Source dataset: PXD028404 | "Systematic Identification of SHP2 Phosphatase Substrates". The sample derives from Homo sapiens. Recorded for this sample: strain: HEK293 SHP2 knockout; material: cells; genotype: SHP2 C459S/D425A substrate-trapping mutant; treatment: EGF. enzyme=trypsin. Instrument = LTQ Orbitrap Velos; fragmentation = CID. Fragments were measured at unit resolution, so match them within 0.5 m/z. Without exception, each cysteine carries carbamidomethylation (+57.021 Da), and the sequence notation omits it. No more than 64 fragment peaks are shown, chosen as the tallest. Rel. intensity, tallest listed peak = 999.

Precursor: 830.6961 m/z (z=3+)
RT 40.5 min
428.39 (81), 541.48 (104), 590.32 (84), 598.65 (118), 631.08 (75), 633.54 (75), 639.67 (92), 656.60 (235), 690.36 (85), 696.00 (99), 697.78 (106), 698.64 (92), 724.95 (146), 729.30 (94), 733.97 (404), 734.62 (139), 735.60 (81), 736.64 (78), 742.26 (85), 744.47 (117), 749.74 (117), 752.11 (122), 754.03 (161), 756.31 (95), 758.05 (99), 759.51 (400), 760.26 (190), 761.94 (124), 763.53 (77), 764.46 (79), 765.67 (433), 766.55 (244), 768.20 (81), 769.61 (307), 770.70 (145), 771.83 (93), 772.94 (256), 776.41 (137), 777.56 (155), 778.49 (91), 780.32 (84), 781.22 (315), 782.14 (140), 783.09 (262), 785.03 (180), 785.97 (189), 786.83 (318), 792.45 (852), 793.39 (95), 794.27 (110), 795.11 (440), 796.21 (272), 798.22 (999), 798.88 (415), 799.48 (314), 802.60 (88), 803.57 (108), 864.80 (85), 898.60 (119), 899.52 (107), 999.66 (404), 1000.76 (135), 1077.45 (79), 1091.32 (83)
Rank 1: LLRS[Phospho]QSESS[Phospho]DEVTELDLSHGK (very weak, 30%); else LLRSQS[Phospho]ESS[Phospho]DEVTELDLSHGK (very weak, 25%); else LLRS[Phospho]QSES[Phospho]SDEVTELDLSHGK (very weak, 15%); else LLRSQS[Phospho]ES[Phospho]SDEVTELDLSHGK (very weak, 15%); else other (very weak, 15%)
The doubt is over which residue is modified.
Source protein: C2 domain-containing protein 5 (C2CD5, Q86YS7)
Taxon: Homo sapiens
Neutral mass: 2489.066 Da
Fragment annotation for the leading candidate: y4 at 428.39, y5 at 541.48, y6 at 656.60, b6 at 765.67, b6 isotope at 766.55, y7 at 769.61, y7 isotope at 770.70, precursor-H3PO4^3 at 798.22, y8 at 898.60, y9 at 999.66, y9 isotope at 1000.76